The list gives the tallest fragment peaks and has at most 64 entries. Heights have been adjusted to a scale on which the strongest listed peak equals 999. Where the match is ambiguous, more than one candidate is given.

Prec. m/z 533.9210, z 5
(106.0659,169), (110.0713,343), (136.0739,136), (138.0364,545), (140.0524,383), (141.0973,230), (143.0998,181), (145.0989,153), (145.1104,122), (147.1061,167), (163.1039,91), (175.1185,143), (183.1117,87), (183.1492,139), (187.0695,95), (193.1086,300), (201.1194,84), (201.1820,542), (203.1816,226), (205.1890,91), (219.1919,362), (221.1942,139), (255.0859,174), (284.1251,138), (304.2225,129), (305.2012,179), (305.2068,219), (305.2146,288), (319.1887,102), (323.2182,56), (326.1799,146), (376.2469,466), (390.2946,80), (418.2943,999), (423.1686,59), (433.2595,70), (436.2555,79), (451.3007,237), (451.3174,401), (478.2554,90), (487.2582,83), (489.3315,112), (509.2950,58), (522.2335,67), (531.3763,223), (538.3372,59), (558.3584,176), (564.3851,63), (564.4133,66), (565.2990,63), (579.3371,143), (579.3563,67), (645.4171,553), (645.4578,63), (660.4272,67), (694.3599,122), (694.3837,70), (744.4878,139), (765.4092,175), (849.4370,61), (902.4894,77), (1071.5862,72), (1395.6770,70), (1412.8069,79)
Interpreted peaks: y1 +K[+304.2054] (451.3174); y2 +L (564.4133); y6 3+ (433.2595); y7 +D (1412.8069); y8 3+ +I (509.2950); b1 +[+304.2054]-I (418.2943); b2 +I (531.3763); b3 +N (645.4171); b4 +V (744.4878); a1 (390.2946); internal-GEP (284.1251)
Best candidate: [+304.2054]-IINVIGEPIDEK[+304.2054]GDLK[+304.2054] (90%)
PTMs: an iTRAQ 8-plex tag on the N-terminus, an iTRAQ 8-plex tag on K12 and an iTRAQ 8-plex tag on K16; Chemical formula: C99[13C]21H205N28[15N]3O35; Calculated mass: 2664.5830 Da; Mass error: -5.4 ppm; Backbone bonds with an ion: 9 of 15; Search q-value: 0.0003; Observed mass: 2664.569 Da

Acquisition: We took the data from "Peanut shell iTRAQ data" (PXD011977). The sample comes from Arachis hypogaea. Recorded for this sample: run type: fraction series; material: shell; extract: high-pH reversed-phase peptide fraction; itraq channels: mixed treatment conditions. Proteolysis was carried out with trypsin. Instrument | TripleTOF 5600.